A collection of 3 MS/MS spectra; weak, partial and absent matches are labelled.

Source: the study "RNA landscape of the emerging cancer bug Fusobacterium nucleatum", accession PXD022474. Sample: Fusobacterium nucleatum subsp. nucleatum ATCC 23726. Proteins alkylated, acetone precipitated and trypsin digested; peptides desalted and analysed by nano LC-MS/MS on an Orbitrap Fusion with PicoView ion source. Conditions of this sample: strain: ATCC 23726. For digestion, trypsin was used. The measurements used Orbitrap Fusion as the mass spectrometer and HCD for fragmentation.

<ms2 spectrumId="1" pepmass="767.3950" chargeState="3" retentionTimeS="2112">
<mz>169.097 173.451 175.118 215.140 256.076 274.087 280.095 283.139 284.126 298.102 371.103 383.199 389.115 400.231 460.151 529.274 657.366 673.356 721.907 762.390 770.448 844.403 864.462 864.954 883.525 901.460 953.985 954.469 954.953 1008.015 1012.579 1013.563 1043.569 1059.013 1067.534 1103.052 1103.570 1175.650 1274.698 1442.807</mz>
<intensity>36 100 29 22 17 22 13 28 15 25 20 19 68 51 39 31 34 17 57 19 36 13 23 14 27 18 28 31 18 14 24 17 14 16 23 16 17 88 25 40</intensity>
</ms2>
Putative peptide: [Acetyl]-AC[Carbamidomethyl]DALGLDPAVYELLKEPQR (90%)
PTMs: acetylation on the N-terminus and carbamidomethylation on C2
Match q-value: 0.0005
Protein match: Glutamate dehydrogenase (gluD, D5RE87)
Species: Fusobacterium nucleatum
Annotation:
175.118,y1
400.231,y3
529.274,y4
657.366,y5
770.448,y6
883.525,y7
1012.579,y8
1175.650,y9
1274.698,y10
1442.807,y12
721.907,y12++
864.462,y15++
274.087,b2
389.115,b3
460.151,b4
383.199,y3-NH3
256.076,b2-H2O
371.103,b3-H2O
169.097,int(PA)
284.126,int(DPA)
673.356,int(PAVYEL)

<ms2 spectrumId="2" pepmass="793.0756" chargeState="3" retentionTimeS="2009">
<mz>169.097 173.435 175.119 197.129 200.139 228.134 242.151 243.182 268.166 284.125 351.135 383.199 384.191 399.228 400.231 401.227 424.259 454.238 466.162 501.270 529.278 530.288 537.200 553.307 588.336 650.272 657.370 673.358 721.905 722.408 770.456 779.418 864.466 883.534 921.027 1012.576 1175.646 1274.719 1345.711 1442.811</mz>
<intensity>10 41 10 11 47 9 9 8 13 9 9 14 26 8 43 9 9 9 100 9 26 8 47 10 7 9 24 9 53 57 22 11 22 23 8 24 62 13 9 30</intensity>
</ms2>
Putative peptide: KAC[Trioxidation]DALGLDPAVYELLKEPQR (50%)
Annotation:
175.119,y1
400.231,y3
529.278,y4
657.370,y5
770.456,y6
883.534,y7
1012.576,y8
1175.646,y9
1274.719,y10
1442.811,y12
721.905,y12++
779.418,y13++
864.466,y15++
921.027,y16++
200.139,b2
351.135,b3
466.162,b4
537.200,b5
383.199,y3-NH3
169.097,int(PA)
242.151,int(ALG)
268.166,int(PAV)
284.125,int(DPA)
399.228,int(LGLD)
673.358,int(PAVYEL)
722.408,y12++ iso1

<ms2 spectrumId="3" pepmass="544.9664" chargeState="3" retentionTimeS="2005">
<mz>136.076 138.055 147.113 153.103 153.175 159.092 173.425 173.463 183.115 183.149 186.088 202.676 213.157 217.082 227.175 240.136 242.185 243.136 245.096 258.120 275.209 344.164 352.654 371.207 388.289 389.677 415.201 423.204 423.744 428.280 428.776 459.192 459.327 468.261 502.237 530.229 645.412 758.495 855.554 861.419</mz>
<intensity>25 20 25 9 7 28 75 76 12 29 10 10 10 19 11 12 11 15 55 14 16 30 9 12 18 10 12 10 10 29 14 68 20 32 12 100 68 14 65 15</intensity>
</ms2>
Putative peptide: [Delta:H(2)C(2)]-AM[Oxidation]VDAFTPIWALKK (90%)
PTMs: an acetaldehyde adduct on the N-terminus and oxidation on M2
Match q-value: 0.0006
Protein match: Glutamate dehydrogenase (gluD, D5RE87)
Species: Fusobacterium nucleatum
Annotation:
147.113,y1
275.209,y2
388.289,y3
459.327,y4
645.412,y5
758.495,y6
855.554,y7
428.280,y7++
245.096,b2
344.164,b3
459.192,b4
530.229,b5
502.237,a5
242.185,int(LK)
371.207,int(IWA)
468.261,int(PIWA)
159.092,imm W